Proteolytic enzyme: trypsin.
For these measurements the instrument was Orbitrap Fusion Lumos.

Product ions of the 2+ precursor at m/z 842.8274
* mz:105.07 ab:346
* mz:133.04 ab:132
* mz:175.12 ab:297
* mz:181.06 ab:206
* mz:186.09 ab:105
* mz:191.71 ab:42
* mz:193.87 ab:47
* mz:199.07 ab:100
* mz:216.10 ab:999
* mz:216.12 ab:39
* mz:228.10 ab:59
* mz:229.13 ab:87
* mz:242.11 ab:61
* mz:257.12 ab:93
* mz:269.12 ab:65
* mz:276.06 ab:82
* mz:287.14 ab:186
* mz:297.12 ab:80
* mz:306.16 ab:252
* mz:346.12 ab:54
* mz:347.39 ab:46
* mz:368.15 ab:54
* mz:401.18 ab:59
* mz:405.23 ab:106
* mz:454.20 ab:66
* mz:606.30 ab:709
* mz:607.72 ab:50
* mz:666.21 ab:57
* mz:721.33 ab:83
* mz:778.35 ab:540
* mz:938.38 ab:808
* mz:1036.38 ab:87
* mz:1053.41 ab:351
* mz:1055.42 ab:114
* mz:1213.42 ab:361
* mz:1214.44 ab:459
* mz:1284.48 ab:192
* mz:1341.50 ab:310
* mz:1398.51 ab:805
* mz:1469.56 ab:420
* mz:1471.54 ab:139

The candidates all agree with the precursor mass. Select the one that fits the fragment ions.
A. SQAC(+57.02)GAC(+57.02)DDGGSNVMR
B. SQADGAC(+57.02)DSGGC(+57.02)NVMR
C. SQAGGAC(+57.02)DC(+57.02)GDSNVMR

The answer is C, SQAGGAC(+57.02)DC(+57.02)GDSNVMR. Ion types: b and y; matched: 8 for A, 7 for B and 16 for C.

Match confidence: 99%
Assigned peaks:
m/z 175.12: y1
m/z 306.16: y2
m/z 405.23: y3
m/z 606.30: y5
m/z 721.33: y6
m/z 778.35: y7
m/z 938.38: y8
m/z 1053.41: y9
m/z 1213.42: y10
m/z 1284.48: y11
m/z 1341.50: y12
m/z 1398.51: y13
m/z 1469.56: y14
m/z 216.10: b2
m/z 287.14: b3
m/z 401.18: b5
m/z 1036.38: y9-NH3
m/z 199.07: b2-NH3
m/z 269.12: b3-H2O
m/z 454.20: b6-H2O
m/z 186.09: int(AGG)
m/z 257.12: int(QAG)
m/z 276.06: int(C(+57.02)D)
m/z 346.12: int(GGAC(+57.02))
m/z 133.04: immonium C(cam)